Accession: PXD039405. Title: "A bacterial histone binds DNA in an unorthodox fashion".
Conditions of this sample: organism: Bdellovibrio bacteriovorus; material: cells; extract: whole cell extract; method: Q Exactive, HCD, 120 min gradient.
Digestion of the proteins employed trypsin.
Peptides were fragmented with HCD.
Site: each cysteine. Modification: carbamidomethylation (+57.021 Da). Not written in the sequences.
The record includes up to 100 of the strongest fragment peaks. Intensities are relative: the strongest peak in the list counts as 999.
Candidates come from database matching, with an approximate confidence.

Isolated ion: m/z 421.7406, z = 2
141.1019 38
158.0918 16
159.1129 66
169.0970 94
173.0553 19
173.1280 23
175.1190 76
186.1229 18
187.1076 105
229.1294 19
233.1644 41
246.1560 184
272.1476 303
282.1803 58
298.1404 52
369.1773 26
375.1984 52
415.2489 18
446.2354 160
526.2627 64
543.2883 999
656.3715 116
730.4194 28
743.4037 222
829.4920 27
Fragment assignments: 175.1190 -> y1 +R; 246.1560 -> y2 +A; 375.1984 -> y3 +E; 446.2354 -> y4 +A; 543.2883 -> y5 +P; 272.1476 -> y5^2+; 656.3715 -> y6 +L; 743.4037 -> y7 +S; 187.1076 -> b2 +VS; 158.0918 -> y1-NH3; 229.1294 -> y2-NH3; 526.2627 -> y5-NH3; 169.0970 -> b2-H2O; 282.1803 -> b3-H2O; 159.1129 -> a2; 298.1404 -> PAE internal; 369.1773 -> PAEA internal
Peptide call: VSLPAEAR
Probability: 99%
PTMs: none
Molecular formula: C36H63N11O12
Monoisotopic mass: 841.4658 Da
Precursor error: +1.0 ppm
Explained intensity: 93%
Bond coverage: 7 of 7
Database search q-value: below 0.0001
Protein match: Uncharacterized protein (Bd0991, Q6MP73)
Taxon: Bdellovibrio bacteriovorus
Observed mass: 841.467 Da